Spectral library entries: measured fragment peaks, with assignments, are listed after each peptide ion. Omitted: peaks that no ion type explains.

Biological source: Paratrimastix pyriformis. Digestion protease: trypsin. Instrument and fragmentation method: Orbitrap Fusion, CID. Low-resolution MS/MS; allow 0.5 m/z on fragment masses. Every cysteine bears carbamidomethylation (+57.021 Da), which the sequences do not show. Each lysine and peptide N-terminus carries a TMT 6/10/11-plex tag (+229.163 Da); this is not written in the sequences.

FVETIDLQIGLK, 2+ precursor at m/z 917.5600
376.3 68 = y1; 476.3 35 = b2; 546.4 100 = y3; 547.3 30 = y3 iso1; 605.4 54 = b3; 659.5 52 = y4
678.4 31 = a4; 706.3 62 = b4; 707.4 19 = b4 iso1; 769.6 23 = y5-H2O; 819.5 63 = b5; 820.6 35 = b5 iso1
900.4 84 = y6; 909.4 63 = precursor-NH3++; 1015.6 67 = y7; 1345.9 24 = b10; 1358.9 21 = y10; 1360.0 19 = y10 iso1
Estimated confidence: 0.99